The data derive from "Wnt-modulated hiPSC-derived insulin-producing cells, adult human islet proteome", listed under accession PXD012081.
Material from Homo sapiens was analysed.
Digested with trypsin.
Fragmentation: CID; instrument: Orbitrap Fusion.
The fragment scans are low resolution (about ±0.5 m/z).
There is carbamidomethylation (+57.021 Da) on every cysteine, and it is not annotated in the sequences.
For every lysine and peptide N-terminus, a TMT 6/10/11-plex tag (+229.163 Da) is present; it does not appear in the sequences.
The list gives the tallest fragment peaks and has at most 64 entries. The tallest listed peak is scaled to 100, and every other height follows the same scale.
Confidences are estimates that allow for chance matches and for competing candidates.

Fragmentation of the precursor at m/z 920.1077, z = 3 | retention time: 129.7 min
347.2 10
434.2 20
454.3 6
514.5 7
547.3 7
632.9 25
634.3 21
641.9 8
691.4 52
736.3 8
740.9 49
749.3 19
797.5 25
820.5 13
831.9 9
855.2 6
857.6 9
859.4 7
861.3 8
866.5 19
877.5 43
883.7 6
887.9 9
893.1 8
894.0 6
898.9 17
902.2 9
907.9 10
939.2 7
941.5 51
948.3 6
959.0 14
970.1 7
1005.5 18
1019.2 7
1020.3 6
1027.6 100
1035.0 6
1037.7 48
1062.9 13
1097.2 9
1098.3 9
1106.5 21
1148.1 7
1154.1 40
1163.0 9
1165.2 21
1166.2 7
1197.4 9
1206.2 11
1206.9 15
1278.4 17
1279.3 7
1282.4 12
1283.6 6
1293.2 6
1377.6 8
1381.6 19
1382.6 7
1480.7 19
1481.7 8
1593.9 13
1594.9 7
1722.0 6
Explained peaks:
- y3, 347.2
- y4, 434.2
- y5, 547.3
- y6, 634.3
- b9²⁺, 641.9
- b10²⁺, 691.4
- b4, 736.3
- b11²⁺, 740.9
- y7, 749.3
- b12²⁺, 797.5
- y8, 820.5
- y17-H2O²⁺, 857.6
- y9-H2O, 859.4
- b13²⁺, 861.3
- y17²⁺, 866.5
- y9, 877.5
- b14²⁺, 941.5
- b15²⁺, 970.1
- b16²⁺, 1005.5
- b6, 1027.6
- y10, 1037.7
- b17²⁺, 1062.9
- b18²⁺ or b7-H2O, 1106.5
- b19-H2O²⁺, 1154.1
- b19²⁺, 1163.0
- b20²⁺ or y22-H2O²⁺, 1206.9
- y12, 1278.4
- y12 iso1, 1279.3
- b9, 1282.4
- y13, 1377.6
- b10, 1381.6
- b10 iso1, 1382.6
- b11, 1480.7
- b11 iso1, 1481.7
- b12, 1593.9
- b12 iso1, 1594.9
- b13, 1722.0
Peptide: VMEM[Oxidation]YQPSAVVLQCGADSLSGDR
Confidence in the match: about even
Could also be: VM[Oxidation]EMYQPSAVVLQCGADSLSGDR, about even
Protein match: Histone deacetylase 2 (HDAC2, Q92769)
Protein positions: 249-271
Species: Homo sapiens
Neutral mass: 2757.301 Da